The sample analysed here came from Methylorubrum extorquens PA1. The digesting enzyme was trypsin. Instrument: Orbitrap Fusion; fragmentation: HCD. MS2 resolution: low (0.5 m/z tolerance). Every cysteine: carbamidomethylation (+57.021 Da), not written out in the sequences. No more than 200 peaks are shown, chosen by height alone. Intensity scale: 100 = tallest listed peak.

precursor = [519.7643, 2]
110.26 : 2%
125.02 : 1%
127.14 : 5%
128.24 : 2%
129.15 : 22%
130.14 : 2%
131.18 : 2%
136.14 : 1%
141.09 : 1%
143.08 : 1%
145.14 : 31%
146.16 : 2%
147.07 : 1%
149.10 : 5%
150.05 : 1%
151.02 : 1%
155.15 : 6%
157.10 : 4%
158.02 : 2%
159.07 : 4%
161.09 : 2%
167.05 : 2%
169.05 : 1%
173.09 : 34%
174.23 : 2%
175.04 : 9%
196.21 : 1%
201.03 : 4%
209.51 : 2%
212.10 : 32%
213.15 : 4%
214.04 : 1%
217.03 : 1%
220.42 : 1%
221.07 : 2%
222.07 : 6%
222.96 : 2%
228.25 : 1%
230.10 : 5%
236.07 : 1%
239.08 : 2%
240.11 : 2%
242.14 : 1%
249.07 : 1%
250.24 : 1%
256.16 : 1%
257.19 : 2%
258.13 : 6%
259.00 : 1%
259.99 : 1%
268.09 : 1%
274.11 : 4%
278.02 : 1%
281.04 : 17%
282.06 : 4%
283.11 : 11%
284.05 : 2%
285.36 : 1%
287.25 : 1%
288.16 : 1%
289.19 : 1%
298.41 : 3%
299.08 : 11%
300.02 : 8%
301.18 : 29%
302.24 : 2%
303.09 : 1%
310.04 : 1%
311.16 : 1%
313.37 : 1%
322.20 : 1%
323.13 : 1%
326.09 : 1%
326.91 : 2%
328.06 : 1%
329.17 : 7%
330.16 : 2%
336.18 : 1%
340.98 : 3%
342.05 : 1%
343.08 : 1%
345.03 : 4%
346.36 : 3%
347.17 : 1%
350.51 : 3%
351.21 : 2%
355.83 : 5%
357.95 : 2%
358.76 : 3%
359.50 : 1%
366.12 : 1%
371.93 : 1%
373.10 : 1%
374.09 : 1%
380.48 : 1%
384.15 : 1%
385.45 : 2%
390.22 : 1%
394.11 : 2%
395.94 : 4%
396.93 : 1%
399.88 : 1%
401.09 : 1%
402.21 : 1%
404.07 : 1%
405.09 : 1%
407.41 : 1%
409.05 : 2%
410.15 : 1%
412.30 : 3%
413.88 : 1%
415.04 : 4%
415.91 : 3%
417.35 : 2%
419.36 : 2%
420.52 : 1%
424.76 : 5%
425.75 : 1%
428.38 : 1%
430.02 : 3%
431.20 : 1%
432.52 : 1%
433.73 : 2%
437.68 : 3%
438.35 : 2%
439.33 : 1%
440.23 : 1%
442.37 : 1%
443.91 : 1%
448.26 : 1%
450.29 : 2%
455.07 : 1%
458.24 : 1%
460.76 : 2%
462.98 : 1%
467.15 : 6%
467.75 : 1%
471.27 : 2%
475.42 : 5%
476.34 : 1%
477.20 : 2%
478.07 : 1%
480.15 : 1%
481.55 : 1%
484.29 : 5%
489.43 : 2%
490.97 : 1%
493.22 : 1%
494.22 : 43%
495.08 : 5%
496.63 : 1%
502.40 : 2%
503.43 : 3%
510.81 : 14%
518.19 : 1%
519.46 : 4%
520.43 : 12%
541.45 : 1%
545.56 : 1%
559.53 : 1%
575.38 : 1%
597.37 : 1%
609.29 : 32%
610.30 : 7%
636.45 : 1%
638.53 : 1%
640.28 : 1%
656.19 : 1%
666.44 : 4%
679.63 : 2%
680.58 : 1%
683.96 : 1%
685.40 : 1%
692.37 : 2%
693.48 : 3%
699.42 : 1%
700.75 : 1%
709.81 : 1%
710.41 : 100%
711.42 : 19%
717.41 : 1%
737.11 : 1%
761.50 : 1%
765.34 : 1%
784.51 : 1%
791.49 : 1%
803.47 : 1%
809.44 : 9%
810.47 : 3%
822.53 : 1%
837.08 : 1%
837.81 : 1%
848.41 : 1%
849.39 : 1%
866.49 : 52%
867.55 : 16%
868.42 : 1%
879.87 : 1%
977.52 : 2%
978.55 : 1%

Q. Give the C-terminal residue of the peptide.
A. Arginine [R].

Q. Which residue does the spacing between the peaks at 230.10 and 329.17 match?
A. The gap equals 99.07 and corresponds to valine (V), which has a residue mass of 99.07.

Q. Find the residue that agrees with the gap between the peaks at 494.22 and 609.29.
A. The spacing comes out at 115.07. That corresponds to aspartate (D), residue mass 115.03.

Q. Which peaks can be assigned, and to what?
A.
  175.04 y1
  274.11 y2
  494.22 y4
  609.29 y5
  710.41 y6
  809.44 y7
  866.49 y8
  173.09 b2
  230.10 b3
  329.17 b4
  157.10 y1-H2O
  257.19 y2-NH3
  477.20 y4-NH3
  155.15 b2-H2O
  212.10 b3-H2O
  412.30 b5-H2O
  145.14 a2
  301.18 a4
  510.81 p-H2O++
  478.07 y4-NH3 isotope
  495.08 y4 isotope
  610.30 y5 isotope
  711.42 y6 isotope
  810.47 y7 isotope
  867.55 y8 isotope

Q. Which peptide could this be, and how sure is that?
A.
* ATGVTDGYVR - confident, 99%

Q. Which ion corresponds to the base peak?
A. m/z: 710.41 | Ion: y6 | Description: the last 6 residues (TDGYVR), charge 1+

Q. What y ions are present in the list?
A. y1, y2, y4, y5, y6, y7 and y8.

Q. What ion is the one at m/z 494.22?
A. What appears at m/z 494.22 is y4, namely the last 4 residues (GYVR), charge 1+.